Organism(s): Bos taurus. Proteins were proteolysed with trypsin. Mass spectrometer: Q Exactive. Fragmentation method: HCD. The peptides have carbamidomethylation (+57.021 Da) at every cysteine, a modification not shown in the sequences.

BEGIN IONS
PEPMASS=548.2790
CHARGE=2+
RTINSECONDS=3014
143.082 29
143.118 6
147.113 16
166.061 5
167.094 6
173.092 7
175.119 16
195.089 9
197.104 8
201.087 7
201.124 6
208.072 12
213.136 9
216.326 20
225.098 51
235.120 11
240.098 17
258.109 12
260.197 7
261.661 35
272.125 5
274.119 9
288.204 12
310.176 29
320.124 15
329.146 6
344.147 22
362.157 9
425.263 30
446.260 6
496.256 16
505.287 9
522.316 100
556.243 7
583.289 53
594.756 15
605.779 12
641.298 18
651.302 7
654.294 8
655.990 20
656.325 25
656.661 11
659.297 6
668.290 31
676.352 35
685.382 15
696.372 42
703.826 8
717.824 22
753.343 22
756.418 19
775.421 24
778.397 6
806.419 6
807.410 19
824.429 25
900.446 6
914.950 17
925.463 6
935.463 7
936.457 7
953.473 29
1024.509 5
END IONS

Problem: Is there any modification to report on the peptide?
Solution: Negative.

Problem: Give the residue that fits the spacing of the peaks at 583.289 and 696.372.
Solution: Here the gap is 113.083, a match for leucine or isoleucine (L/I) with its residue mass of 113.084.

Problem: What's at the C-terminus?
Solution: It is lysine (K).

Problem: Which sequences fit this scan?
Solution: AAEQISWYK
Assignment confidence: 99%

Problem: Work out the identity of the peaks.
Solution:
ion	m/z
y1	147.113
y2	310.176
y3	496.256
y4	583.289
y5	696.372
y6	824.429
y7	953.473
y8	1024.509
b2	143.082
b3	272.125
y6-H2O	806.419
y6-NH3	807.410
y7-H2O	935.463
internal AEQ	329.146